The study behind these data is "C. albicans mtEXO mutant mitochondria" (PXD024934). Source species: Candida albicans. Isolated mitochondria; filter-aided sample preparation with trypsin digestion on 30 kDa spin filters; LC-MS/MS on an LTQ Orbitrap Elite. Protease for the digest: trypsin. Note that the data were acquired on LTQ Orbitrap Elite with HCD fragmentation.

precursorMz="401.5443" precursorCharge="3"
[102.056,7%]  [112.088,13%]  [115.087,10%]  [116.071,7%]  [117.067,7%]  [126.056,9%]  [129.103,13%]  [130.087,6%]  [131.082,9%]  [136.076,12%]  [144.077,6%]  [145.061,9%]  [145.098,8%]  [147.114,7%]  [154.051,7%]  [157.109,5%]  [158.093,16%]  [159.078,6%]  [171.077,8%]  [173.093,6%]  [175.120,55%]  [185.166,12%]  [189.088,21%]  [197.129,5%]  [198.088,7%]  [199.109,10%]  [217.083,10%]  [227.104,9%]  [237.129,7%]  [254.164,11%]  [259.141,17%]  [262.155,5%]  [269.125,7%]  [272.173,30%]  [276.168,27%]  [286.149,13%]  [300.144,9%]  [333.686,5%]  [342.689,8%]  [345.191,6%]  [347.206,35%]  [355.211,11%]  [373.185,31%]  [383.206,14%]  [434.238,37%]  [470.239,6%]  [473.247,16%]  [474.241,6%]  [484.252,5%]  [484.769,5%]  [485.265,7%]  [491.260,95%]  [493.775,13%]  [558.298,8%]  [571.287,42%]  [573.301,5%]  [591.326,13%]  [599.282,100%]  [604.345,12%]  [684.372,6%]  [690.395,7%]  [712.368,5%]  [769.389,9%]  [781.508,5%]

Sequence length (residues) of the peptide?
Peptide length = 11 residues.

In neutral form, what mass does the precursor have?
(m/z − 1.00728) × 3 = 1201.611 Da.

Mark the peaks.
102.056 imm. E; 112.088 imm. R-NH3; 117.067 internal GS-CO; 131.082 internal SA-CO; 145.061 internal GS; 145.098 internal AT-CO; 157.109 y1-H2O+; 158.093 y1-NH3+; 159.078 internal SA; 173.093 internal AT; 175.120 y1+; 189.088 a2+; 199.109 internal PE-CO; 217.083 b2+; 227.104 internal PE; 237.129 y5-H2O++; 254.164 internal RP; 259.141 y2-NH3+; 276.168 y2+; 300.144 b5++; 345.191 a3+; 347.206 y3+; 373.185 b3+; 383.206 internal ERP; 434.238 y4+; 470.239 b4+; 473.247 y5-H2O+; 484.769 y9-H2O++; 485.265 y9-NH3++; 491.260 y5+; 493.775 y9++; 558.298 y10++; 571.287 a5+; 599.282 b5+; 604.345 y6+; 684.372 a6+; 712.368 b6+; 769.389 b7+

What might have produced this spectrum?
- SERPELGSATR (near certain)